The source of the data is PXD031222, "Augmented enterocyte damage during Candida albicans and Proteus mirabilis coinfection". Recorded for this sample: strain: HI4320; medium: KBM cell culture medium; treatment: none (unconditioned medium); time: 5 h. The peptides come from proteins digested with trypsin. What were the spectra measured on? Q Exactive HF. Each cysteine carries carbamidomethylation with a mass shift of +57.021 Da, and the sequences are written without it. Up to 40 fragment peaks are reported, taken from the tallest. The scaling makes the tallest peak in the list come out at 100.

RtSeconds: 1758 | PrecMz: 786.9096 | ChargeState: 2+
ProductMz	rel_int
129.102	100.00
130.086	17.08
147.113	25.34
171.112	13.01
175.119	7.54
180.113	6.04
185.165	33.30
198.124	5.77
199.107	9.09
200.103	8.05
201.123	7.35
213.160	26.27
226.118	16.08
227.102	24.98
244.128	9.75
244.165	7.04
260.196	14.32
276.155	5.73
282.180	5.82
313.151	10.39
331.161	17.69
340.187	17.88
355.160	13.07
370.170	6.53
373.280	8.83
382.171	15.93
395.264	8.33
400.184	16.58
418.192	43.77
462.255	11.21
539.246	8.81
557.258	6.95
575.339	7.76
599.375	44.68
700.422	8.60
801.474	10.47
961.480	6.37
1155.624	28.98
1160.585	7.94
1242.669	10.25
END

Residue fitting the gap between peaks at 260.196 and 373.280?
For a gap of 113.084, the match is leucine or isoleucine (L/I), with residue mass 113.084.

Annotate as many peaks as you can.
147.113 y1 +K, 260.196 y2 +L, 373.280 y3 +I, 599.375 y5 +PE, 700.422 y6 +T, 801.474 y7 +T, 1155.624 y10 +PEQ, 331.161 b3 +SDK, 418.192 b4 +S, 129.102 y1-H2O, 130.086 y1-NH3, 313.151 b3-H2O, 400.184 b4-H2O, 340.187 internal PEI, 355.160 internal PEQ, 557.258 internal PEQTT

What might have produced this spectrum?
SDKSPEQTTPEILK
Estimated probability: 0.99

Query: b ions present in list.
b3 and b4.